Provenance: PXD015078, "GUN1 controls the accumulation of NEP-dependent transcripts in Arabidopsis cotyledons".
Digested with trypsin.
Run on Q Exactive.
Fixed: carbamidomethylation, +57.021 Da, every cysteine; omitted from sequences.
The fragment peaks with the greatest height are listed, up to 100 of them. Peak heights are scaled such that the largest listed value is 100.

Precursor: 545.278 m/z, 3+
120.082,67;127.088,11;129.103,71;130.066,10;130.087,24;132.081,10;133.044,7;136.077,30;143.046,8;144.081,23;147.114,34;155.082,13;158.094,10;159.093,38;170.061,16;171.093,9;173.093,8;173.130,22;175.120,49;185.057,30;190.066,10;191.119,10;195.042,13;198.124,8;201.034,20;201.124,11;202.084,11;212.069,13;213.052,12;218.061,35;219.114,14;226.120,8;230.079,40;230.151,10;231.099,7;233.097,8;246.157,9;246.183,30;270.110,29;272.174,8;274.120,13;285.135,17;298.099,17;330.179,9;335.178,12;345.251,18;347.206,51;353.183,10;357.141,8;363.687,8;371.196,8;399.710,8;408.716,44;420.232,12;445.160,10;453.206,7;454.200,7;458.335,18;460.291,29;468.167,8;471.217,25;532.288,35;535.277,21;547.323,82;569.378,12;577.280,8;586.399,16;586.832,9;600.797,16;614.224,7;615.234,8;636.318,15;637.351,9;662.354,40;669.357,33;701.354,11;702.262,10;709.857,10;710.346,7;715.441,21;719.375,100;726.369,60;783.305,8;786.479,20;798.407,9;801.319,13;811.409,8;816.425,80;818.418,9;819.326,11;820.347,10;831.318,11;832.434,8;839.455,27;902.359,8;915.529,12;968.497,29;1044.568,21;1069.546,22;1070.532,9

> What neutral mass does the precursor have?
Using (m/z − 1.00728) × 3, the mass is 1632.812 Da.

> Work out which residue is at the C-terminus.
That is lysine (K).

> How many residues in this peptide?
It has 14 residues.

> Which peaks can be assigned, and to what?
{"y1 +K": 147.114, "y2 +V": 246.183, "y3 +V": 345.251, "y3^2+": 173.130, "y4 +L": 458.335, "y5 +Q": 586.399, "y6 +E": 715.441, "y7 +A": 786.479, "y8 +E": 915.529, "y9 +E": 1044.568, "y10^2+ +K": 586.832, "y11^2+ +T": 637.351, "b2 +DN": 230.079, "y1-18": 129.103, "y1-17": 130.087, "y5-17": 569.378, "b2-18": 212.069, "b2-17": 213.052, "b7-17": 831.318, "b8-17": 902.359, "a2": 202.084}

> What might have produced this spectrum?
DNMTKEEAEQLVVK
Posterior probability: 0.99

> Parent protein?
Proteasome subunit beta type-6 (PBA1, Q8LD27), residues 157 to 170; it is shared, with other genes numbering 1.